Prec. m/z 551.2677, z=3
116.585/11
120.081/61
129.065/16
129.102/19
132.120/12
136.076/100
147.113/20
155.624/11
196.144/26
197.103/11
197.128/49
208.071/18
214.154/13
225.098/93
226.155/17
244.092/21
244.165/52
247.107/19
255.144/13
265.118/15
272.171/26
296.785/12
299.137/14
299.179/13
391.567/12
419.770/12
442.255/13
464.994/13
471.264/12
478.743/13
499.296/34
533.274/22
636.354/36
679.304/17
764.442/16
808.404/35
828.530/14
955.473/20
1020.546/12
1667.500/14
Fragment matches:
immonium F: 120.081
immonium Y: 136.076
a2+: 214.154
y2-NH3+: 255.144
y2+: 272.171
y4+: 499.296
y5+: 636.354
b5-H2O+: 679.304
y7+: 808.404
y8+: 955.473
Suggested sequence: QIEYYFGDHNLPR
Estimated confidence: 90%
Modifications: none; Chemical formula: C76H106N20O22; Mass error: +1.3 ppm; Cleavages seen: 5 of 12; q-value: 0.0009; From protein: Small RNA binding exonuclease protection factor La (SSB, A0A671YSQ5); Protein's organism: Sparus aurata

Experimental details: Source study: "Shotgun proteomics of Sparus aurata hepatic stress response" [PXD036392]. The sample was prepared from Sparus aurata. Sample details: material: liver; trial: net handling; time: 45 days. Digested with trypsin. Tandem mass spectra were obtained on Q Exactive.